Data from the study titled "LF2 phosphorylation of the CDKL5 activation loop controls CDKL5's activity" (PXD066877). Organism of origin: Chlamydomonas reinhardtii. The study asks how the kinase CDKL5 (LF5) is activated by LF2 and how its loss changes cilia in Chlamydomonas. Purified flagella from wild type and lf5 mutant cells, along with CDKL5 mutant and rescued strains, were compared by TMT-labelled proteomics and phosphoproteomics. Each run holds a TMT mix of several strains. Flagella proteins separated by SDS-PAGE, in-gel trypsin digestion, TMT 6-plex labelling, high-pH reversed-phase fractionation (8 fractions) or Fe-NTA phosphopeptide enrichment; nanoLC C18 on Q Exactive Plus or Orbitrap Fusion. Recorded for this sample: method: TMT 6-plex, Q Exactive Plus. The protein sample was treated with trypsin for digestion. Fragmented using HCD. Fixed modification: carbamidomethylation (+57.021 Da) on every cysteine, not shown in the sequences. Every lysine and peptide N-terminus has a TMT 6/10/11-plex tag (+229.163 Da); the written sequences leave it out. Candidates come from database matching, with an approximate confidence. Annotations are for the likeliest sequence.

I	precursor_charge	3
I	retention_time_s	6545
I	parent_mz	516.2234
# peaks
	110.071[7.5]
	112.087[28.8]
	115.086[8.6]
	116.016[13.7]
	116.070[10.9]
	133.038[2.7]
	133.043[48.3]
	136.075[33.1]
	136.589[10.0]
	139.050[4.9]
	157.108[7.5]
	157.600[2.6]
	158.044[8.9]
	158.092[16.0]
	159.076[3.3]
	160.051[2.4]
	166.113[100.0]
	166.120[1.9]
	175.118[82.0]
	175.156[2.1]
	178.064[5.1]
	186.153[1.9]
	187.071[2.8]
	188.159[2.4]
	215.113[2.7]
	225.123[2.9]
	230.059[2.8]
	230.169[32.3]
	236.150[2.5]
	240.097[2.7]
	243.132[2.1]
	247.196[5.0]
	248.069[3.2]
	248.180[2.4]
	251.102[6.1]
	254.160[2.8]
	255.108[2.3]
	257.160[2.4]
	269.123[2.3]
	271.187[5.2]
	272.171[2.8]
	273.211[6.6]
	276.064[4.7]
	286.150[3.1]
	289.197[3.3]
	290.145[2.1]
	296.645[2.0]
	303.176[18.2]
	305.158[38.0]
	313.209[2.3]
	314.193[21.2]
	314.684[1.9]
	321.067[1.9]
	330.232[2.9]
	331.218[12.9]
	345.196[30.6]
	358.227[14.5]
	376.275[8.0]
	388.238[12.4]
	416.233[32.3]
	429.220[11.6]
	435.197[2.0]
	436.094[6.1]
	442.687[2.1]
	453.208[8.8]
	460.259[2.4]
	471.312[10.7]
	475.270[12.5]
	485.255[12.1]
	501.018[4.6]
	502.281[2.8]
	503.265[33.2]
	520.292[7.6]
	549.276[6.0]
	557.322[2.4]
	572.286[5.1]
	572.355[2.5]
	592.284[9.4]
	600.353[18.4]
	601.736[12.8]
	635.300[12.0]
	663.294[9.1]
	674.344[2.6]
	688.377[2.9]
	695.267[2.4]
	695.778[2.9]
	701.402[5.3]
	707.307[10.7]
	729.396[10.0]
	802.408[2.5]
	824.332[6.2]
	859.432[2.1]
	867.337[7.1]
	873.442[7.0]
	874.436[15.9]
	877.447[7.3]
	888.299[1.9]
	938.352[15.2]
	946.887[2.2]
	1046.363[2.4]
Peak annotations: y1 at 175.12, y2 at 331.22, y2^2 at 166.11, y4^2 at 305.16, y6^2 at 442.69, y9^2 at 601.74, b1 at 345.20, b2 at 416.23, b3 at 503.27, b4 at 663.29, b6 at 938.35, y1-H2O at 157.11, y1-NH3 at 158.09, y2-H2O at 313.21, y2-NH3 at 314.19, y2-NH3^2 at 157.60, y3-NH3 at 429.22, y3-NH3^2 at 215.11, y4-NH3 at 592.28, y4-NH3^2 at 296.65, y5-NH3 at 707.31, y6-NH3 at 867.34, b3-H2O at 485.26, a2 at 388.24, a3 at 475.27, a4 at 635.30, int. AS at 159.08, int. SC-H2O at 230.06, int. SC at 248.07, int. CD at 276.06, int. CC at 321.07, int. YDR at 435.20, int. CCD at 436.09, immonium R-NH3 at 112.09, immonium C(cam) at 133.04, immonium Y at 136.08, tag ion at 230.17
Likeliest peptide: DASCCDYDRR (99%)
PTMs: only the fixed ones
Chemical formula: C57[13C]4H96N19[15N]O23S2
Mass error: -1.3 ppm
Intensity explained: 67%
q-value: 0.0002
From protein: Protein kinase domain-containing protein (CHLRE_12g507750v5, A0A2K3D2U5)